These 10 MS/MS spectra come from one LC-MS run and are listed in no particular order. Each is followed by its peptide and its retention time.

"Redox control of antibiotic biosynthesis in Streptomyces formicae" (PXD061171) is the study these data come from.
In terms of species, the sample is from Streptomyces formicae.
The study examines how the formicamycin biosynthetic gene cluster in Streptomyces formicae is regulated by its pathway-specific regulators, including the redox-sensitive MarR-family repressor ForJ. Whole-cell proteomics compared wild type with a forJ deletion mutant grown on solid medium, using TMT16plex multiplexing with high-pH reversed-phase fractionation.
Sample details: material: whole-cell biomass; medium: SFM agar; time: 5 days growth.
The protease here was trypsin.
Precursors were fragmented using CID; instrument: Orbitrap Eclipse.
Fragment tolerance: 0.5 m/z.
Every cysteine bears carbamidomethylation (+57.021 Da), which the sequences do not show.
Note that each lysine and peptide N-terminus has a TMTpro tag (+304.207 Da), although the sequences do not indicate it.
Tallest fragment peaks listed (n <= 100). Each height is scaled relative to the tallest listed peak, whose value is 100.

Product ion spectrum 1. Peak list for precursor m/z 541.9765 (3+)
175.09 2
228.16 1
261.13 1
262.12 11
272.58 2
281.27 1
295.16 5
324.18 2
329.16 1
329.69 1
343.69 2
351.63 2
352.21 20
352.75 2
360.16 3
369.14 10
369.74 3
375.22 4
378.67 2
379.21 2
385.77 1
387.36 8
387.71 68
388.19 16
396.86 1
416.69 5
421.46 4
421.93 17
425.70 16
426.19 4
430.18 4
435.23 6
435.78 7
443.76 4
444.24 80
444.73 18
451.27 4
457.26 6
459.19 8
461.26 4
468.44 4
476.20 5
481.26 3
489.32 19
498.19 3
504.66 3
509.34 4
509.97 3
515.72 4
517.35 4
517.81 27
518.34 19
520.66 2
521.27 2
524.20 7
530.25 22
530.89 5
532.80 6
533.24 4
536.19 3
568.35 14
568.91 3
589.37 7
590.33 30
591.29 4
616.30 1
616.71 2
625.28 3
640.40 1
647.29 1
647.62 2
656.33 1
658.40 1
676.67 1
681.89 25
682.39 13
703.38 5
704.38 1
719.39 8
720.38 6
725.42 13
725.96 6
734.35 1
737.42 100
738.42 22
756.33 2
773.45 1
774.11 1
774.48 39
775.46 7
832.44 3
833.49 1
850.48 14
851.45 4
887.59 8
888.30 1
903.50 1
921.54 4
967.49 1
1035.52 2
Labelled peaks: 175.09: y1, 262.12: y2, 375.22: y3, 489.32: y4, 590.33: y5, 737.42: y6, 369.14: y6(2+), 850.48: y7, 425.70: y7(2+), 921.54: y8, 461.26: y8(2+), 476.20: b2, 589.37: b3, 703.38: b4, 352.21: b4(2+), 774.48: b5, 387.71: b5(2+), 887.59: b6, 444.24: b6(2+), 517.81: b7(2+), 568.35: b8(2+), 681.89: b10(2+), 725.42: b11(2+), 719.39: y6-H2O, 832.44: y7-H2O, 459.19: b2-NH3, 591.29: y5 M+1, 704.38: b4 M+1, 738.42: y6 M+1, 775.46: b5 M+1, 833.49: y7-H2O M+1, 851.45: y7 M+1
Shortlist:
  GNINAIFTNLSR [secure, 99%]
RT (min): 82.8

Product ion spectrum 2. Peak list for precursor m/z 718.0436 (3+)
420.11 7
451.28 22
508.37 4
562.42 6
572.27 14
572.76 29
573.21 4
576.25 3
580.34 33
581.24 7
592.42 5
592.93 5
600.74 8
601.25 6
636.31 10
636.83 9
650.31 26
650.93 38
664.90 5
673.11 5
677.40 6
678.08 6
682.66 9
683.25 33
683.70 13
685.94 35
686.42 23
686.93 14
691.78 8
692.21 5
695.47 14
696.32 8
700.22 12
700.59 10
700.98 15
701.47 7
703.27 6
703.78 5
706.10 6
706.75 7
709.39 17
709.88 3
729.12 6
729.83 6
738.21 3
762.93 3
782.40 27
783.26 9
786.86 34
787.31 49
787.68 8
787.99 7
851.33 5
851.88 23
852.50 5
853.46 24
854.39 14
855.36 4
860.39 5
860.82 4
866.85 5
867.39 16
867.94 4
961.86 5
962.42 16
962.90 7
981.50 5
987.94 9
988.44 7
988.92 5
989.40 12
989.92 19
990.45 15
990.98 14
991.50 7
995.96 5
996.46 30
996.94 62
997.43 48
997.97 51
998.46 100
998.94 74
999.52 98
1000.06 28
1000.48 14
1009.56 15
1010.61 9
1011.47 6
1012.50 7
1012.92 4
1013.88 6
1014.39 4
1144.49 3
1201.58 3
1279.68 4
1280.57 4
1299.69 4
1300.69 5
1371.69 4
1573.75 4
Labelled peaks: 451.28: y1, 580.34: y2, 695.47: y3, 782.40: y4, 853.46: y5, 1009.56: y7, 867.39: y12(2+), 420.11: b1, 576.25: b2, 1014.39: b5, 572.27: b6(2+), 600.74: b7(2+), 1299.69: b8, 650.31: b8(2+), 685.94: b9(2+), 787.31: b11(2+), 851.88: b12(2+), 562.42: y2-H2O, 996.46: b5-H2O, 997.43: b5-NH3, 581.24: y2 M+1, 696.32: y3 M+1, 783.26: y4 M+1, 854.39: y5 M+1, 1010.61: y7 M+1
Shortlist:
  DRYFQEGVASDEK [secure, 99%]
RT (min): 56.0

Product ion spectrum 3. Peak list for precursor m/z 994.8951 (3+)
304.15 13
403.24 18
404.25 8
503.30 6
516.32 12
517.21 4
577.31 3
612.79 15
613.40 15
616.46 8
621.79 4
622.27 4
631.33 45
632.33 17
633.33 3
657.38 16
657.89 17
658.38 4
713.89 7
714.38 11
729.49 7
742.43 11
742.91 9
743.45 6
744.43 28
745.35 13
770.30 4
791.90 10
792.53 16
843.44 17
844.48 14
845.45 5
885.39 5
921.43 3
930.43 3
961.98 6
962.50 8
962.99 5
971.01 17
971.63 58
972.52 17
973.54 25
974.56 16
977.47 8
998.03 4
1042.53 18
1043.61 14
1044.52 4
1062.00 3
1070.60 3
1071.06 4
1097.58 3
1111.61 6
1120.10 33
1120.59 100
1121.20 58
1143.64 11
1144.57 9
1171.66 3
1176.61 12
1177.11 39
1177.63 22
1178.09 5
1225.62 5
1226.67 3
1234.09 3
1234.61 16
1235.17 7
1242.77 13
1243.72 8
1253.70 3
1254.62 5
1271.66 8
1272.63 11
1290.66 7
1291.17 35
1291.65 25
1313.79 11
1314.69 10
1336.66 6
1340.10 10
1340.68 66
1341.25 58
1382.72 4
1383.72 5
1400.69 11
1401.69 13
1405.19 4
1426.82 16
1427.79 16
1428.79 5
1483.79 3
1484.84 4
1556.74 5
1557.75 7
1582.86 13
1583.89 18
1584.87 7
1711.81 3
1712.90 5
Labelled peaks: 304.15: y2, 403.24: y3, 516.32: y4, 631.33: y5, 744.43: y6, 843.44: y7, 971.63: y8, 1042.53: y9, 1143.64: y10, 1271.66: y11, 1400.69: y12, 1556.74: y14, 503.30: b2, 616.46: b3, 729.49: b4, 973.54: b6, 1171.66: b8, 1242.77: b9, 1313.79: b10, 657.38: b10(2+), 1426.82: b11, 1483.79: b12, 742.43: b12(2+), 1582.86: b13, 791.90: b13(2+), 971.01: b16(2+), 1120.59: b19(2+), 1177.11: b20(2+), 1234.61: b21(2+), 1291.17: b22(2+), 1340.68: b23(2+), 1253.70: y11-H2O, 1254.62: y11-NH3, 1382.72: y12-H2O, 1383.72: y12-NH3, 961.98: b16-H2O(2+), 517.21: y4 M+1, 632.33: y5 M+1, 745.35: y6 M+1, 972.52: y8 M+1, 974.56: b6 M+1, 1043.61: y9 M+1, 1144.57: y10 M+1, 1243.72: b9 M+1, 1314.69: b10 M+1, 1427.79: b11 M+1, 1484.84: b12 M+1
Shortlist:
  VVILDEPTAALGVEQTAQVLDLVER [secure, 99%]
RT (min): 107.4

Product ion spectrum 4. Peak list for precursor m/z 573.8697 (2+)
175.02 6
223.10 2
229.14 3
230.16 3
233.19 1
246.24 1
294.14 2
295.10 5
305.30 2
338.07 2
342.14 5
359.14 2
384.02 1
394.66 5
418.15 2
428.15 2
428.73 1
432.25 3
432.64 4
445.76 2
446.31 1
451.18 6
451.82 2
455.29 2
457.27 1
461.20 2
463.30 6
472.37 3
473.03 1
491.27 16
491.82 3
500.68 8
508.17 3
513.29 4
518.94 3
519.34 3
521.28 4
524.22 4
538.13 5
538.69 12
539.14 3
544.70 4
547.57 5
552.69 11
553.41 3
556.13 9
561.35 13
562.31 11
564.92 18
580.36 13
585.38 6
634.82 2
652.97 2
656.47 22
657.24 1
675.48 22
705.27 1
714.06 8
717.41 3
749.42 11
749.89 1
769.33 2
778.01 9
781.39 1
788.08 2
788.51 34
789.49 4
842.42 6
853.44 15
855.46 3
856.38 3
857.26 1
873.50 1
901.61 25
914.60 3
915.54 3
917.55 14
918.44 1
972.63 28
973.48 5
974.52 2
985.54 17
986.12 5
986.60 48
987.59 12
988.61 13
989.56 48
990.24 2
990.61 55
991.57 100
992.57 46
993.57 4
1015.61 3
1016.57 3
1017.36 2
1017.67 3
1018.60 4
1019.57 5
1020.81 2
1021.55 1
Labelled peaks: 472.37: y4, 585.38: y5, 656.47: y6, 491.27: b1, 562.31: b2, 675.48: b3, 788.51: b4, 901.61: b5, 972.63: b6, 229.14: y2-NH3, 463.30: a1, 564.92: precursor-H2O(2+), 789.49: b4 M+1, 973.48: b6 M+1
Shortlist:
  WAILIAR [probable, 95%]
RT (min): 88.6

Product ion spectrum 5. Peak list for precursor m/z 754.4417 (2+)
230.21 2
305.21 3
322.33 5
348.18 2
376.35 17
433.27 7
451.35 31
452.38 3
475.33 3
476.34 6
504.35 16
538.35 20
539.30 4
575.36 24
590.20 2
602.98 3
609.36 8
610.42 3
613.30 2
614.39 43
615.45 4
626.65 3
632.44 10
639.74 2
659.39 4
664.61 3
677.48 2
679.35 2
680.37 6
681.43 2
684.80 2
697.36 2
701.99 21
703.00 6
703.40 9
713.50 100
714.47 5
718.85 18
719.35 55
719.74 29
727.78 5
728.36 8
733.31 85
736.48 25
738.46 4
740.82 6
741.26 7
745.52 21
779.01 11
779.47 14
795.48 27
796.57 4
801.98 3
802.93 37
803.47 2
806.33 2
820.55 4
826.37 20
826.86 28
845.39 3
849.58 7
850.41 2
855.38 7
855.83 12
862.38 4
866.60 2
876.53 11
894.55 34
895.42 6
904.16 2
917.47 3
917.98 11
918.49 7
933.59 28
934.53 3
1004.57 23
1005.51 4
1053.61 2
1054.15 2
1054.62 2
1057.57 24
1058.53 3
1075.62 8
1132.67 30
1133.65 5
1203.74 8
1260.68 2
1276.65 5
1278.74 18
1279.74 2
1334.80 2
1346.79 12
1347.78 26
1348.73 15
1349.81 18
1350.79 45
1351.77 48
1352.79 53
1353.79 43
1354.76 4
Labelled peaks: 451.35: y1, 614.39: y2, 713.50: y3, 933.59: y5, 1004.57: y6, 1075.62: y7, 538.35: y7(2+), 1132.67: y8, 376.35: b1, 433.27: b2, 504.35: b3, 575.36: b4, 632.44: b5, 795.48: b6, 894.55: b7, 1057.57: b8, 476.34: a3, 876.53: y4 or b7-H2O, 745.52: precursor-H2O(2+), 452.38: y1 M+1, 615.45: y2 M+1, 714.47: y3 M+1, 796.57: b6 M+1, 895.42: b7 M+1, 934.53: y5 M+1, 1005.51: y6 M+1, 1133.65: y8 M+1
Shortlist:
  AGAAGYVYK [secure, 99%]
RT (min): 59.5

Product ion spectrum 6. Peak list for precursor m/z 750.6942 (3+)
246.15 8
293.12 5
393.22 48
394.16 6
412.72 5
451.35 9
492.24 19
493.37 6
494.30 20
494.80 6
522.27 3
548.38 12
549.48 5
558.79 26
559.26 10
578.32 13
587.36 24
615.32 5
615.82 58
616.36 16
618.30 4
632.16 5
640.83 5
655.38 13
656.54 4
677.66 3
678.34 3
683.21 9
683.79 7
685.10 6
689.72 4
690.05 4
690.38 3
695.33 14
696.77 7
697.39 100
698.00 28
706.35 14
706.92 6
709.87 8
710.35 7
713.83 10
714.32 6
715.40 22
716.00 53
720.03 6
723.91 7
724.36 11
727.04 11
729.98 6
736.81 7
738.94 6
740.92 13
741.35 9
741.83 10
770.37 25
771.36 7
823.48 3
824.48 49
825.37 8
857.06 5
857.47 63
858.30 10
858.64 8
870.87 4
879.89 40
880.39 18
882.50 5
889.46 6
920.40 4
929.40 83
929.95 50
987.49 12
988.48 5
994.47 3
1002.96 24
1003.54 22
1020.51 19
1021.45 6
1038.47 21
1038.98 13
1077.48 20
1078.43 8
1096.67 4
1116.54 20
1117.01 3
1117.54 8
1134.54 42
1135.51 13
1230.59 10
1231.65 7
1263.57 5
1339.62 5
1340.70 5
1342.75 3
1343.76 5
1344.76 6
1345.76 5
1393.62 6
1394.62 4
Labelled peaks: 246.15: y2, 393.22: y3, 492.24: y4, 655.38: y5, 770.37: y6, 857.47: y7, 1020.51: y8, 1077.48: y9, 1134.54: y10, 1263.57: y11, 713.83: y12(2+), 548.38: b3, 695.33: b4, 824.48: b5, 987.49: b6, 1116.54: b7, 587.36: b8(2+), 1230.59: b9, 615.82: b9(2+), 1393.62: b10, 697.39: b10(2+), 740.92: b11(2+), 879.89: b13(2+), 929.40: b14(2+), 1002.96: b15(2+), 1038.47: b16(2+), 578.32: b8-H2O(2+), 558.79: y10-H2O(2+) or b7(2+), 394.16: y3 M+1, 493.37: y4 M+1, 549.48: b3 M+1, 656.54: y5 M+1, 771.36: y6 M+1, 825.37: b5 M+1, 858.30: y7 M+1, 988.48: b6 M+1, 1021.45: y8 M+1, 1078.43: y9 M+1, 1135.51: y10 M+1, 1231.65: b9 M+1, 1394.62: b10 M+1
Shortlist:
  GSVFEYEGGYSDYVFAR [secure, 99%]
RT (min): 84.6

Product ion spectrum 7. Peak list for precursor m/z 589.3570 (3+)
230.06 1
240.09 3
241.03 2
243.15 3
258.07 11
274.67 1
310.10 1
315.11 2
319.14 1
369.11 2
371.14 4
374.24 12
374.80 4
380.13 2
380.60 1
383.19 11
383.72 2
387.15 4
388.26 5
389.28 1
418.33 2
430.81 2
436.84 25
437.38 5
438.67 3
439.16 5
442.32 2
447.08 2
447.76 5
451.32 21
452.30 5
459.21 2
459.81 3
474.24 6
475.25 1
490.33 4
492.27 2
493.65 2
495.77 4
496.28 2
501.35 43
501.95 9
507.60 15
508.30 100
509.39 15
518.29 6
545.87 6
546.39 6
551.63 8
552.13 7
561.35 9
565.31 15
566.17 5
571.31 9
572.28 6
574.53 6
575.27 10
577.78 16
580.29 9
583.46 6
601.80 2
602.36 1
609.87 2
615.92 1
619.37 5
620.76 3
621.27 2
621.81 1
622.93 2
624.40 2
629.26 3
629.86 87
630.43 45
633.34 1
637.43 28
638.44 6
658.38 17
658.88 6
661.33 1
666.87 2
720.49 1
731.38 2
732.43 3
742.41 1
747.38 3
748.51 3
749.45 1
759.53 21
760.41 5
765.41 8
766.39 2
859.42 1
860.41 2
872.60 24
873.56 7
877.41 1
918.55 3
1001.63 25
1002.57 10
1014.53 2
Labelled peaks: 451.32: y1, 508.30: y2, 637.43: y3, 765.41: y4, 383.19: y4(2+), 447.76: y5(2+), 630.43: b3, 759.53: b4, 872.60: b5, 436.84: b5(2+), 1001.63: b6, 501.35: b6(2+), 565.31: b7(2+), 629.86: b8(2+), 658.38: b9(2+), 490.33: y2-H2O, 619.37: y3-H2O, 452.30: y1 M+1, 509.39: y2 M+1, 638.44: y3 M+1, 760.41: b4 M+1, 766.39: y4 M+1, 873.56: b5 M+1, 1002.57: b6 M+1
Shortlist:
  LVLELEQEGK [secure, 99%]
RT (min): 83.5

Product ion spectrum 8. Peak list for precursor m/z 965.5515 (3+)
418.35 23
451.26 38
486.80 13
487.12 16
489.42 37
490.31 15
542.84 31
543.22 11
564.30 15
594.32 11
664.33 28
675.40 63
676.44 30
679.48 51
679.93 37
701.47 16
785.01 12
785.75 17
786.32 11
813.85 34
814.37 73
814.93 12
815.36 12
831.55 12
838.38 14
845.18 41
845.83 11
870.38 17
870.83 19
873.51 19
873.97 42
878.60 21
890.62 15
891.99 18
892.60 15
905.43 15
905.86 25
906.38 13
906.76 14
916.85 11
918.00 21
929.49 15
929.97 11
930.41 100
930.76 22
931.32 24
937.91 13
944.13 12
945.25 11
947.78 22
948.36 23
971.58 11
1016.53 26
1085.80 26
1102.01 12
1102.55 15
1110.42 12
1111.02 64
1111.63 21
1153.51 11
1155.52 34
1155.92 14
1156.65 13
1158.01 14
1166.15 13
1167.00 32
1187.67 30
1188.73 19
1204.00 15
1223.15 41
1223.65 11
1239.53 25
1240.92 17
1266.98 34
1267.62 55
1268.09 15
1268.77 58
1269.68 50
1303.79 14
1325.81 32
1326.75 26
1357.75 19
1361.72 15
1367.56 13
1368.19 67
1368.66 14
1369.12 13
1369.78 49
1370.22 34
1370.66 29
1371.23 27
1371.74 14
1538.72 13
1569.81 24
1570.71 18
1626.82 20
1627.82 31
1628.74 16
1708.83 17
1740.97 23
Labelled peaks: 451.26: y1, 564.30: y2, 701.47: y3, 929.49: y5, 1016.53: y6, 1187.67: y8, 594.32: y8(2+), 1357.75: y10, 679.48: y10(2+), 1569.81: y12, 785.75: y12(2+), 1626.82: y13, 814.37: y13(2+), 1111.02: y19(2+), 1204.00: y20(2+), 418.35: b1, 489.42: b2, 675.40: b3, 971.58: b6, 1268.77: b9, 1325.81: b10, 1166.15: b20(2+), 1223.15: b21(2+), 873.97: b15-H2O(2+), 490.31: b2 M+1, 676.44: b3 M+1, 1188.73: y8 M+1, 1269.68: b9 M+1, 1326.75: b10 M+1, 1570.71: y12 M+1
Shortlist:
  IAWPAQLALGPDGLGNSLDHIK [secure, 99%]
RT (min): 99.1

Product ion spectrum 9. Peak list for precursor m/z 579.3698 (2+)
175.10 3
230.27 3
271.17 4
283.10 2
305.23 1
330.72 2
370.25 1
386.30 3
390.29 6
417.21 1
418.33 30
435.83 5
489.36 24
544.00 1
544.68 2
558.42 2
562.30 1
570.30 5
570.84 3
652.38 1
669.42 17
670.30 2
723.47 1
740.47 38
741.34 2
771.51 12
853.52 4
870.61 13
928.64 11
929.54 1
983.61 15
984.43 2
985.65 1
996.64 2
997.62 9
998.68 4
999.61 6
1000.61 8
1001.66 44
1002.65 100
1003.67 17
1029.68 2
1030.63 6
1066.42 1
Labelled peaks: 175.10: y1, 669.42: y6, 740.47: y7, 418.33: b1, 489.36: b2, 771.51: b5, 870.61: b6, 983.61: b7, 271.17: y2-NH3, 853.52: b6-NH3, 390.29: a1, 558.42: a3, 570.30: precursor-H2O(2+), 670.30: y6 M+1, 741.34: y7 M+1, 984.43: b7 M+1
Shortlist:
  IAPGQVLR [secure, 99%]
RT (min): 62.2

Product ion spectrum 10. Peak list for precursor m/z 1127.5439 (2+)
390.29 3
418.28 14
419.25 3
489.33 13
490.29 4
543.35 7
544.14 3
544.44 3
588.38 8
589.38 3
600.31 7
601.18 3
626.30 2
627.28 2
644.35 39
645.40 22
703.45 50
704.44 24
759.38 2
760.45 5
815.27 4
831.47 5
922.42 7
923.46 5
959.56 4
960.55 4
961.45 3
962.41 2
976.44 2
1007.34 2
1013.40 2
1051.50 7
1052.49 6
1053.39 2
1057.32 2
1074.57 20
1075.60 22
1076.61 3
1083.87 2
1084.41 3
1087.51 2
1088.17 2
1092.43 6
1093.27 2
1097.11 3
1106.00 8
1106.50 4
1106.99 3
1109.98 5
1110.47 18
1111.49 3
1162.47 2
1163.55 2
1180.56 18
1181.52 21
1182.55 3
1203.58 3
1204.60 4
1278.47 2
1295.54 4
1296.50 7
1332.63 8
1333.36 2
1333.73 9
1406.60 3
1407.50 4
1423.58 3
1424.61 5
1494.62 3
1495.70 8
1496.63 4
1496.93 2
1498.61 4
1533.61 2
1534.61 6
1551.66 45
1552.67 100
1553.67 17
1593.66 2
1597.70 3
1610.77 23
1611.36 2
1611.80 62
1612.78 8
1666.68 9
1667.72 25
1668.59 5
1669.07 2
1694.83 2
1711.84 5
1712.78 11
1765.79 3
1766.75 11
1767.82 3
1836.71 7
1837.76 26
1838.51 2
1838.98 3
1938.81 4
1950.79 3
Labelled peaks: 543.35: y5, 644.35: y6, 759.38: y7, 922.42: y8, 1051.50: y9, 1180.56: y10, 1295.54: y11, 1423.58: y12, 1494.62: y13, 1551.66: y14, 1666.68: y15, 1765.79: y16, 1836.71: y17, 418.28: b1, 489.33: b2, 588.38: b3, 703.45: b4, 760.45: b5, 831.47: b6, 959.56: b7, 1074.57: b8, 1203.58: b9, 1332.63: b10, 1495.70: b11, 1610.77: b12, 1711.84: b13, 626.30: y6-H2O, 627.28: y6-NH3, 1162.47: y10-H2O, 1278.47: y11-NH3, 1406.60: y12-NH3, 1533.61: y14-H2O, 1534.61: y14-NH3, 1593.66: b12-NH3, 390.29: a1, 419.25: b1 M+1, 490.29: b2 M+1, 589.38: b3 M+1, 704.44: b4 M+1, 923.46: y8 M+1, 1496.63: b11 M+1
Shortlist:
  LAVDGAQDEEYDTPEAAR [secure, 99%]
RT (min): 60.9